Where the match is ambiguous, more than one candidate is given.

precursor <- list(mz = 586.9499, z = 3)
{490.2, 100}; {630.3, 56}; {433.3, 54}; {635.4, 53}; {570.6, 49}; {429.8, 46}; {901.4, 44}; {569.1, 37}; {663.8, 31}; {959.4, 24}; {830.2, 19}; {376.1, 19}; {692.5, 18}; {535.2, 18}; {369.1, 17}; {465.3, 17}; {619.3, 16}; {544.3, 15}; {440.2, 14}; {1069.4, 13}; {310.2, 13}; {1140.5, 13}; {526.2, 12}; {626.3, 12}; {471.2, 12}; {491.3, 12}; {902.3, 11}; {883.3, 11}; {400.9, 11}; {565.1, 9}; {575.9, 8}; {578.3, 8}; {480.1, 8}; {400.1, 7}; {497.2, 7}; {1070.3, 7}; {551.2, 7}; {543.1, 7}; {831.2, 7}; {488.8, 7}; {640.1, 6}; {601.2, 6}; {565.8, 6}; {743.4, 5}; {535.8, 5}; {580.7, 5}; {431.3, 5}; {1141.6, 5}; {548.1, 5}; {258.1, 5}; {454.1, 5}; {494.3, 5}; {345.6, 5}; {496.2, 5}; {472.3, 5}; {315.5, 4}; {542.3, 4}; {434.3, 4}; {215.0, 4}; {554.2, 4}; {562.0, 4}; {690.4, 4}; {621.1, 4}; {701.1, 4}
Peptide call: EAGEGGEAEAPAAEGGK[TMT6plex] (confident)
PTMs: a TMT 6/10/11-plex tag on K17 | Formula: C69[13C]4H116N19[15N]O30 | Monoisotopic mass: 1757.8271 Da | Mass error: +0.5 ppm | Share of listed intensity explained: 74% | Protein's organism: Homo sapiens | Neutral mass: 1757.828 Da
Interpreted peaks:
{490.2, 100} "y3"; {630.3, 56} "y11^2 or b7"; {433.3, 54} "y2"; {635.4, 53} "b14^2"; {570.6, 49} "b13^2"; {429.8, 46} "y7^2"; {901.4, 44} "b10"; {569.1, 37} "unassigned"; {663.8, 31} "b15^2"; {959.4, 24} "unassigned"; {830.2, 19} "b9"; {376.1, 19} "y1"; {692.5, 18} "b16^2"; {535.2, 18} "b12^2"; {369.1, 17} "b4-H2O"; {465.3, 17} "y8^2"; {619.3, 16} "y4"; {544.3, 15} "unassigned"; {440.2, 14} "unassigned"; {1069.4, 13} "b12"; {310.2, 13} "y4^2"; {1140.5, 13} "b13"; {526.2, 12} "b12-H2O^2"; {626.3, 12} "b14-H2O^2"; {471.2, 12} "unassigned"; {491.3, 12} "y3 13C"; {902.3, 11} "b10 13C"; {883.3, 11} "b10-H2O"; {400.9, 11} "unassigned"; {565.1, 9} "y10^2"; {575.9, 8} "unassigned"; {578.3, 8} "unassigned"; {480.1, 8} "unassigned"; {400.1, 7} "unassigned"; {497.2, 7} "unassigned"; {1070.3, 7} "b12 13C"; {551.2, 7} "unassigned"; {543.1, 7} "unassigned"; {831.2, 7} "b9 13C"; {488.8, 7} "unassigned"; {640.1, 6} "unassigned"; {601.2, 6} "y4-H2O"; {565.8, 6} "unassigned"; {743.4, 5} "y6-H2O"; {535.8, 5} "unassigned"; {580.7, 5} "unassigned"; {431.3, 5} "unassigned"; {1141.6, 5} "b13 13C"; {548.1, 5} "unassigned"; {258.1, 5} "b3"; {454.1, 5} "unassigned"; {494.3, 5} "unassigned"; {345.6, 5} "y5^2"; {496.2, 5} "unassigned"; {472.3, 5} "unassigned"; {315.5, 4} "unassigned"; {542.3, 4} "unassigned"; {434.3, 4} "y2 13C"; {215.0, 4} "unassigned"; {554.2, 4} "unassigned"; {562.0, 4} "unassigned"; {690.4, 4} "y5"; {621.1, 4} "unassigned"; {701.1, 4} "unassigned"

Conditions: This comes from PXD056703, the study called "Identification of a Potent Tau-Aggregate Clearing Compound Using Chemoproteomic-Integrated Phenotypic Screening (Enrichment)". Source organism: Homo sapiens. Recorded for this sample: strain: SH-SY5Y; material: cell lysate; extract: streptavidin enrichment of probe-labelled proteins. Enzyme: trypsin. Precursors were fragmented using CID; instrument: Orbitrap Fusion Lumos. The fragment scans are low resolution (about ±0.5 m/z).